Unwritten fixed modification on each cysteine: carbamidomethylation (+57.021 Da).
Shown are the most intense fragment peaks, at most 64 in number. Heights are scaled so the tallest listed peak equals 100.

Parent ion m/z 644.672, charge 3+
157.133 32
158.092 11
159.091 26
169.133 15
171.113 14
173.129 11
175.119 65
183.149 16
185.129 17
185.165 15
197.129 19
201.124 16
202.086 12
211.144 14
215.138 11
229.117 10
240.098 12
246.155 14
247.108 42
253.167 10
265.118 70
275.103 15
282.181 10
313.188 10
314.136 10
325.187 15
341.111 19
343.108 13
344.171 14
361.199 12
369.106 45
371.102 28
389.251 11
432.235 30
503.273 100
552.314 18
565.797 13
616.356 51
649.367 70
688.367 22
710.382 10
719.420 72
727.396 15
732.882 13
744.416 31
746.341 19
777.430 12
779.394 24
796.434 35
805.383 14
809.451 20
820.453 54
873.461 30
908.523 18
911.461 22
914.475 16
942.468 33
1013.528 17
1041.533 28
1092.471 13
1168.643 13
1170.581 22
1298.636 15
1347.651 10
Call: EYSDLRPVVEQIAAWR
ID confidence: 99%
PTMs: none | Elemental formula: C87H134N24O26 | Calculated mass: 1930.9901 Da | Bonds covered: 10 of 15 | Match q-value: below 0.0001 | Protein match: Peptide chain release factor 1 (prfA, Q5LQM7) | Residues whose order the peaks leave open: E1-Y2, S3-D4, L5-R6, P7-V9
Annotated peaks:
* 157.133 = int. IA-CO
* 158.092 = y1-NH3
* 159.091 = imm W
* 169.133 = int. PV-CO
* 175.119 = y1
* 185.129 = int. IA
* 197.129 = int. PV
* 201.124 = int. DL-CO
* 229.117 = int. DL
* 265.118 = a2
* 275.103 = b2-H2O
* 313.188 = int. QIA
* 344.171 = y2-NH3
* 361.199 = y2
* 432.235 = y3
* 503.273 = y4
* 616.356 = y5
* 719.420 = y12 2+
* 727.396 = y6-NH3
* 744.416 = y6
* 746.341 = b6-H2O
* 820.453 = y14 2+
* 873.461 = y7
* 942.468 = b8-H2O
* 1041.533 = b9-H2O
* 1168.643 = y10
* 1170.581 = b10-H2O
* 1298.636 = b11-H2O

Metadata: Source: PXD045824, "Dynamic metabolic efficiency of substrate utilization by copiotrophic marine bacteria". The study's record names Alteromonas macleodii and Ruegeria pomeroyi DSS-3. Experimental condition: strain: DSS-3; material: cells; medium: glucose + acetate. Digestion of the proteins employed trypsin. Run on Orbitrap Fusion.